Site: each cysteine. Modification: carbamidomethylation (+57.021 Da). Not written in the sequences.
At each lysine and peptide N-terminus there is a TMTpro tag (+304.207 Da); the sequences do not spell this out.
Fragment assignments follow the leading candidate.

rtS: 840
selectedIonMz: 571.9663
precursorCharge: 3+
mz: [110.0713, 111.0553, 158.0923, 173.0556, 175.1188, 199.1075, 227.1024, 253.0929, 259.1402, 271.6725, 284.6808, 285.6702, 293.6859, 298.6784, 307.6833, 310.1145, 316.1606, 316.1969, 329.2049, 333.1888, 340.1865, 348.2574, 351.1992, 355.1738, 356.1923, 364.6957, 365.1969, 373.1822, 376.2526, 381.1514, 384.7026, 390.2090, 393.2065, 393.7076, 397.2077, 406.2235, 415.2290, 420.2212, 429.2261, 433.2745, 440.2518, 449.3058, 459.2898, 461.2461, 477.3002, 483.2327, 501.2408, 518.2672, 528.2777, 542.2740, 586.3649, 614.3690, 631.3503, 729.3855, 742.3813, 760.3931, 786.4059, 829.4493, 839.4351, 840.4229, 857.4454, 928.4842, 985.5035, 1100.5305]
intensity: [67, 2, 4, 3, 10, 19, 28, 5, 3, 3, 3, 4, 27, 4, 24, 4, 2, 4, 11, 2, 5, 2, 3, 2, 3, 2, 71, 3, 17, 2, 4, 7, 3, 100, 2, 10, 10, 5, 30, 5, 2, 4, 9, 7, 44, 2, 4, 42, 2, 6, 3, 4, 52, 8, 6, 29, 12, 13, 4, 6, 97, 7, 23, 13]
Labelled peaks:
393.7076 → b5++
857.4454 → b6
365.1969 → b4++
110.0713 → imm(H)
631.3503 → y7
477.3002 → b2
518.2672 → y6
429.2261 → b6++
760.3931 → y8
227.1024 → PE internal
307.6833 → b3++
985.5035 → y11
199.1075 → PE-CO internal
376.2526 → b1
829.4493 → a6
1100.5305 → y12
786.4059 → b5
175.1188 → y1
459.2898 → b2-H2O
729.3855 → b4
390.2090 → y4
461.2461 → y5
928.4842 → y10
742.3813 → y8-H2O
542.2740 → b8++
840.4229 → y9-NH3
340.1865 → PEL internal
253.0929 → HD internal
420.2212 → b6-H2O++
501.2408 → y6-NH3
839.4351 → b6-H2O
298.6784 → b3-H2O++
449.3058 → a2
158.0923 → y1-NH3
384.7026 → b5-H2O++
310.1145 → HDG internal
373.1822 → y4-NH3
259.1402 → y2-NH3
356.1923 → b4-H2O++
586.3649 → a3
173.0556 → DG internal
348.2574 → a1
381.1514 → HDGA internal
397.2077 → PELG internal
333.1888 → y3
316.1606 → y3-NH3
Proposed sequence: ATHDGAPELGAGGTR
Reliability: 0.99
Elemental formula: C65[13C]7H117N21[15N]2O25 | Monoisotopic mass: 1712.8767 Da | Mass error: +0.2 ppm | Source protein: Haloacid dehalogenase-like hydrolase domain-containing 5 (HDHD5, Q9BXW7) | Protein positions: 332-346 | Protein's organism: Homo sapiens | Measured neutral mass: 1712.877 Da

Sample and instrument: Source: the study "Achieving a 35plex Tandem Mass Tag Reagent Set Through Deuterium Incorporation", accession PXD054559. Species of origin: Homo sapiens. The sample: material: cells. Proteins were proteolysed with trypsin. The technique used to fragment the peptides was HCD.